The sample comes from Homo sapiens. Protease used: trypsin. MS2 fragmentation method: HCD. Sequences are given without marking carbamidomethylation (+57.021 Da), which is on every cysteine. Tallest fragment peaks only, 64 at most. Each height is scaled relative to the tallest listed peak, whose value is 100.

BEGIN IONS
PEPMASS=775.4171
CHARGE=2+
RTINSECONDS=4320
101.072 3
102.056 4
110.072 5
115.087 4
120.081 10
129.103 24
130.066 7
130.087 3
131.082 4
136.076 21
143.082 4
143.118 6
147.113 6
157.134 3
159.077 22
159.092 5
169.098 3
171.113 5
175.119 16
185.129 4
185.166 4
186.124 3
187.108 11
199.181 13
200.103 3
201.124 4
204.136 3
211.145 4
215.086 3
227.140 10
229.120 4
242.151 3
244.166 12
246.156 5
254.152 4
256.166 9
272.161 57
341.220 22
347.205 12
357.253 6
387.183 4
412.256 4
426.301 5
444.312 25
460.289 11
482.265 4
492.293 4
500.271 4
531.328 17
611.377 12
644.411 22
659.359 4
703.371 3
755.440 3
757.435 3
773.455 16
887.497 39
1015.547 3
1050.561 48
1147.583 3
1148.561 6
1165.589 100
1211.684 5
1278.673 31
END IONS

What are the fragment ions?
{"131.082": "a(2)", "136.076": "Y immonium", "143.118": "internal GL-CO", "157.134": "internal LA-CO", "159.077": "b(2)", "171.113": "internal GL", "175.119": "y(1)", "185.129": "internal LA", "201.124": "internal ID-CO", "229.120": "internal ID", "244.166": "a(3)", "246.156": "y(2)", "254.152": "b(3)-H2O", "272.161": "b(3)", "347.205": "y(3)", "460.289": "y(4)", "482.265": "b(5)-H2O", "500.271": "b(5)", "531.328": "y(5)", "644.411": "y(6)", "755.440": "y(7)-H2O", "773.455": "y(7)", "887.497": "y(8)", "1050.561": "y(9)", "1147.583": "y(10)-H2O", "1148.561": "y(10)-NH3", "1165.589": "y(10)", "1278.673": "y(11)"}

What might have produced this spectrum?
{"TGLIDYNQ(deam)LALTAR": "probable"}

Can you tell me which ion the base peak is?
m/z 1165.589 represents y(10), namely the last 10 residues (DYNQLALTAR), charge 1+.

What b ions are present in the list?
b2, b3 and b5.